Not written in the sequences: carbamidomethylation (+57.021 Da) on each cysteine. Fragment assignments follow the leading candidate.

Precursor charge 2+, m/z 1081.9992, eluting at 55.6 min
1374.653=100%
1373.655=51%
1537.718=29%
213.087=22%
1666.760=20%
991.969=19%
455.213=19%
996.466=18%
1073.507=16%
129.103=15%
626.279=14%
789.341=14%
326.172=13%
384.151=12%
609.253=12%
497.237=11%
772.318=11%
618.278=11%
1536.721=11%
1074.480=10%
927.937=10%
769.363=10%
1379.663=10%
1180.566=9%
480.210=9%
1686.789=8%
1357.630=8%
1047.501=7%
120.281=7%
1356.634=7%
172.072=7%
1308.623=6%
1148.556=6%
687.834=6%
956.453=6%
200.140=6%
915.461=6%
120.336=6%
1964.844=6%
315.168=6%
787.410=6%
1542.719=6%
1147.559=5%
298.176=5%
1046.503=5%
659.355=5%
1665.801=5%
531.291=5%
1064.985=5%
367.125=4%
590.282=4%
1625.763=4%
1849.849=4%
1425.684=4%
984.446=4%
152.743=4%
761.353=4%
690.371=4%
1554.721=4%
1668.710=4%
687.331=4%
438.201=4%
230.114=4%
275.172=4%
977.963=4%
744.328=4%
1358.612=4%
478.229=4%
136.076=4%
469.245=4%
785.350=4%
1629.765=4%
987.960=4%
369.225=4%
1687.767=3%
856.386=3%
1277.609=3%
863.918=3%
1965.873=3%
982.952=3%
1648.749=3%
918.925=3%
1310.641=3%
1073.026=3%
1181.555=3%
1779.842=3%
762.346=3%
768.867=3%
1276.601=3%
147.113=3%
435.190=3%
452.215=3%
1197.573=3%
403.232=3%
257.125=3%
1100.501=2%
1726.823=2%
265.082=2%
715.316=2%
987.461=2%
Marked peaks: 1073.507: precursor-17^2, 1536.721: b14-17, 956.453: a9, 200.140: b2, 315.168: b3, 1046.503: y19^2, 984.446: b9, 438.201: y4, 478.229: b4, 136.076: Y immonium, 785.350: b7, 856.386: b8, 982.952: b19-17^2, 918.925: b17-17^2, 1310.641: b12, 768.867: b14-17^2, 1197.573: b11
Rank 1: AKDYGSYAQGRINEATQGAY
How sure: 0.90
Molecular formula: C93H139N27O33
Calculated monoisotopic mass: 2162.0029 Da
Error: -8.8 ppm
Matched intensity: 11%
Backbone bonds with an ion: 10 of 19
Observed mass: 2161.984 Da
Residues the ladder does not order: G5-Y7, G10-R11, N13-T16, Q17-Y20

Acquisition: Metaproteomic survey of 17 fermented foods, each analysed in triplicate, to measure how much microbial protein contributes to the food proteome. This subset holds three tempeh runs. Sample conditions: material: tempeh; extract: SDS lysate, S-Trap tryptic peptides. Proteins were subjected to digestion with trypsin. The peptide ions were fragmented by HCD; the mass spectrometer was Orbitrap Exploris 480.